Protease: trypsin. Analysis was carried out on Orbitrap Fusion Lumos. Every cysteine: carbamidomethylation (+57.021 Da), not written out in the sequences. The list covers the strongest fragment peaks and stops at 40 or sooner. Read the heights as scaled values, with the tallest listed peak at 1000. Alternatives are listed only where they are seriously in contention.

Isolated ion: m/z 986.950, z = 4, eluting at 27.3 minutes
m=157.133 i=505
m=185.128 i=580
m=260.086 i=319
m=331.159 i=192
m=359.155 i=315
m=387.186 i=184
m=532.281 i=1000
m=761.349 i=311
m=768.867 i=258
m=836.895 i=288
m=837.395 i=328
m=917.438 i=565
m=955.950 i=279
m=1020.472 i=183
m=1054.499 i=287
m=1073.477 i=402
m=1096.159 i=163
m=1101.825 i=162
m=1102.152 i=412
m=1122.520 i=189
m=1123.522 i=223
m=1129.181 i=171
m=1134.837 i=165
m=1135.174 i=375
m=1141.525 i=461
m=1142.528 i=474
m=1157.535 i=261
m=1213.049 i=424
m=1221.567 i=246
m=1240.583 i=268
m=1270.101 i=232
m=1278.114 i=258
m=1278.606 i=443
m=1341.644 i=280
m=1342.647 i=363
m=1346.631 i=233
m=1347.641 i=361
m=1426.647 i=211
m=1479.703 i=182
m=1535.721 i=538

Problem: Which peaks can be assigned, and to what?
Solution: {"157.13": "a2", "185.13": "b2", "260.09": "int. SDG", "359.16": "int. SDGV", "387.19": "b4", "532.28": "y5", "761.35": "y7", "836.90": "y16++", "837.40": "y16++ isotope", "917.44": "y9", "955.95": "y18++", "1020.47": "y19-H2O++", "1054.50": "y10", "1101.83": "y30+++", "1102.15": "y30+++ isotope", "1123.52": "y11-H2O", "1134.84": "y31+++", "1135.17": "y31+++ isotope", "1141.53": "y11", "1142.53": "y11 isotope", "1157.54": "y22++", "1213.05": "y23-NH3++", "1221.57": "y23++", "1240.58": "y12", "1278.11": "y24++", "1278.61": "y24++ isotope", "1341.64": "y13", "1342.65": "y13 isotope", "1346.63": "y25++", "1426.65": "y26++", "1535.72": "y15"}

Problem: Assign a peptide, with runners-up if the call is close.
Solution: LASDGVVSCGFCHIQANAFTHHGHTVSHGVNDAQGTR [firm, 99%]